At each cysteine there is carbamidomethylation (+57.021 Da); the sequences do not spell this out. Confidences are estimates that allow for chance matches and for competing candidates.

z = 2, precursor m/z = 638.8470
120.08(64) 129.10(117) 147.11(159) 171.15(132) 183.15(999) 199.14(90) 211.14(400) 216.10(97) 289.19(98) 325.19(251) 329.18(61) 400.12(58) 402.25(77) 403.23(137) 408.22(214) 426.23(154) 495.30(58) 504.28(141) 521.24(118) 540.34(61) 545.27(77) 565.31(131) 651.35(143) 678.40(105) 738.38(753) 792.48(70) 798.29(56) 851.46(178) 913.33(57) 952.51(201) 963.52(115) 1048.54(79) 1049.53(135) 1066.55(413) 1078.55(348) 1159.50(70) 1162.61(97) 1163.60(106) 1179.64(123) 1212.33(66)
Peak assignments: 147.11 [y1], 289.19 [y3], 403.23 [y4], 504.28 [y5], 651.35 [y6], 738.38 [y7], 851.46 [y8], 952.51 [y9], 1066.55 [y10], 1179.64 [y11], 211.14 [b2], 325.19 [b3], 426.23 [b4], 129.10 [y1-H2O], 1048.54 [y10-H2O], 1049.53 [y10-NH3], 1162.61 [y11-NH3], 408.22 [b4-H2O], 183.15 [a2], 216.10 [internal NT], 329.18 [internal LNT], 120.08 [imm F]
Putative peptide: PLNTISFTNAAK - 99%
Error: -2.2 ppm; Explained intensity: 74%; Backbone bonds with an ion: 10 of 11; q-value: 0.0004; Source protein: Hypothetical lipoprotein (Fjoh_3948, A5FCW7); Residues: 159-170; Taxon: Flavobacterium johnsoniae; Neutral mass: 1275.679 Da

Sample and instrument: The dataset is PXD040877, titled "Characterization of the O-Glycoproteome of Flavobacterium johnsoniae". The sample was sourced from Flavobacterium johnsoniae UW101. Recorded for this sample: strain: UW101; extract: SDS-PAGE gel bands, trypsin digest. The proteins underwent trypsin digestion. Instrument for these spectra: Orbitrap Fusion Lumos.